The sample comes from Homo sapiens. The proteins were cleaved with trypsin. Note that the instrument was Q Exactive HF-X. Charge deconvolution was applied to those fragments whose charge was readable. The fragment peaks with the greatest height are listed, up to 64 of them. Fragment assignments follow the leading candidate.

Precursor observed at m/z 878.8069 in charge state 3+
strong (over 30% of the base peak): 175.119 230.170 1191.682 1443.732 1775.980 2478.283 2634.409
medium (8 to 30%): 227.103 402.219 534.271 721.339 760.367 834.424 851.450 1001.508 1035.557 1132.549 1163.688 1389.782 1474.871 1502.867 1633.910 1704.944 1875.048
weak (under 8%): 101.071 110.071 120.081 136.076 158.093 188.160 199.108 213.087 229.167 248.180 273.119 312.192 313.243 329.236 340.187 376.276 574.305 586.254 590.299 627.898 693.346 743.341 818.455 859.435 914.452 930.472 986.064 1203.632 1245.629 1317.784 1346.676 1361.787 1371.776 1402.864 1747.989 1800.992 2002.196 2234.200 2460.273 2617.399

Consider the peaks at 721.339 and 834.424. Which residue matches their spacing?
They sit 113.085 apart, and that matches leucine or isoleucine (L/I) (residue mass 113.084).

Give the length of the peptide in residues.
It has 20 residues.

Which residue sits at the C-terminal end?
Arginine (R)

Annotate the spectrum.
| m/z | ion |
|---|---|
| 175.119 | y1 |
| 534.271 | y4 |
| 760.367 | y6 |
| 859.435 | y7 |
| 930.472 | y8 |
| 1001.508 | y9 |
| 1132.549 | y10 |
| 1245.629 | y11 |
| 1346.676 | y12 |
| 1443.732 | y13 |
| 1800.992 | y14 |
| 402.219 | b2 |
| 590.299 | b4 |
| 721.339 | b5 |
| 834.424 | b6 |
| 1191.682 | b7 |
| 1389.782 | b9 |
| 1502.867 | b10 |
| 1633.910 | b11 |
| 1704.944 | b12 |
| 1775.980 | b13 |
| 1875.048 | b14 |
| 158.093 | y1-NH3 |
| 273.119 | y2-NH3 |
| 743.341 | y6-NH3 |
| 1371.776 | b9-H2O |
| 693.346 | a5 |
| 1163.688 | a7 |
| 1361.787 | a9 |
| 1474.871 | a10 |
| 1747.989 | a13 |
| 2634.409 | prec |
| 199.108 | int. PT |
| 227.103 | int. PE |
| 312.192 | int. PTL |
| 340.187 | int. PEI |
| 586.254 | int. PEIMD |
| 230.170 | intact tag |

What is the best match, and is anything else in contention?
[TMT6plex]-GDTSMLK[TMT6plex]PTLMAAVPEIMDR
Conf.: confident, 99%
Other candidates: none in contention

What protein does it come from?
Fatty acid CoA ligase Acsl3 (ACSL3, O95573), residues 370 to 389.

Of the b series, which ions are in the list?
b2, b4, b5, b6, b7, b9, b10, b11, b12, b13 and b14.

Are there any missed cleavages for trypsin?
Zero.

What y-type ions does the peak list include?
y1, y4, y6, y7, y8, y9, y10, y11, y12, y13 and y14.